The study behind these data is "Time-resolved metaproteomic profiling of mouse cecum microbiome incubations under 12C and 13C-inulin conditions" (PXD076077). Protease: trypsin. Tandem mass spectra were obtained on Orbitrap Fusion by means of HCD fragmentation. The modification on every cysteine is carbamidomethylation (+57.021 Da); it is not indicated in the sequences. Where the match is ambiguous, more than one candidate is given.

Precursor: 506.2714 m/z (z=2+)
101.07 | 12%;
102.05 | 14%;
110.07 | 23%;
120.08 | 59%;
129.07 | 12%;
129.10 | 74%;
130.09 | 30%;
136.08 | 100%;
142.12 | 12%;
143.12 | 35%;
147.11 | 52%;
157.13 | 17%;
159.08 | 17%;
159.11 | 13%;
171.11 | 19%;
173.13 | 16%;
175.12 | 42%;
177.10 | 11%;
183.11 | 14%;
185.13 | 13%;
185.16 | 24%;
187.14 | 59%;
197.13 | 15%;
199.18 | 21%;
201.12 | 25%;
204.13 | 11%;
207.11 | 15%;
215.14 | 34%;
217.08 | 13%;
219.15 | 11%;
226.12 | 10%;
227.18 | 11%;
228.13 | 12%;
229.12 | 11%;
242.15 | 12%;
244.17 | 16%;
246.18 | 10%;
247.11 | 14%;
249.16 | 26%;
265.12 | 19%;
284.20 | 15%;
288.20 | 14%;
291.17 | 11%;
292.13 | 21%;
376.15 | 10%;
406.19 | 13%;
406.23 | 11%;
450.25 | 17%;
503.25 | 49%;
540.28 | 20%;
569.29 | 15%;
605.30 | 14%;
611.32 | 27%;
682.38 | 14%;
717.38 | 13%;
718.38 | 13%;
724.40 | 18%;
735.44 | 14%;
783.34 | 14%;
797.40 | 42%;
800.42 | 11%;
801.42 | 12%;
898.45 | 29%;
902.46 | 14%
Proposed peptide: ITDLYSTAK, secure, 99%
Modifications: none
Precursor mass error: -0.2 ppm
Order not fixed by the main ion series: S6-A8
Peak identities: 147.11 is y_1; 406.23 is y_4; 569.29 is y_5; 682.38 is y_6; 797.40 is y_7; 898.45 is y_8; 215.14 is b_2; 129.10 is y_1-H2O; 130.09 is y_1-NH3; 201.12 is y_2-NH3; 197.13 is b_2-H2O; 187.14 is a_2; 136.08 is Y immonium